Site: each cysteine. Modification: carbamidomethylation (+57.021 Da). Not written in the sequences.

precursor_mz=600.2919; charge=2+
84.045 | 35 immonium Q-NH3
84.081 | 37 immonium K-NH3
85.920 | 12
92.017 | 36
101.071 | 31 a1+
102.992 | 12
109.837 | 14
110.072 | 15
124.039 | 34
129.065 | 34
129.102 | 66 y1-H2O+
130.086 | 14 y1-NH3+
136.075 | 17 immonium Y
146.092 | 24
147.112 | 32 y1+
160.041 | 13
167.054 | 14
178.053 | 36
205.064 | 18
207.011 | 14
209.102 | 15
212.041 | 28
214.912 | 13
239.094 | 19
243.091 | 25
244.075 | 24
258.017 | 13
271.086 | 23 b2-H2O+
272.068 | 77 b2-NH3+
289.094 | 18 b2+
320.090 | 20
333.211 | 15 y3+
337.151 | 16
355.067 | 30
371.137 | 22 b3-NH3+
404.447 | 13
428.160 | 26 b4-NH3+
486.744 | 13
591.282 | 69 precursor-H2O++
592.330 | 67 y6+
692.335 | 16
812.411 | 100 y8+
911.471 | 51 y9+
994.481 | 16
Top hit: QCVGYGTTSVK (0.99)
PTMs: only the fixed ones; Molecular formula: C50H82N14O18S; Calculated monoisotopic mass: 1198.5652 Da; Error: +3.4 ppm; Explained intensity: 57%; Bond coverage: 5 of 10

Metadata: Sample from Arabidopsis thaliana. Data acquired on Q Exactive.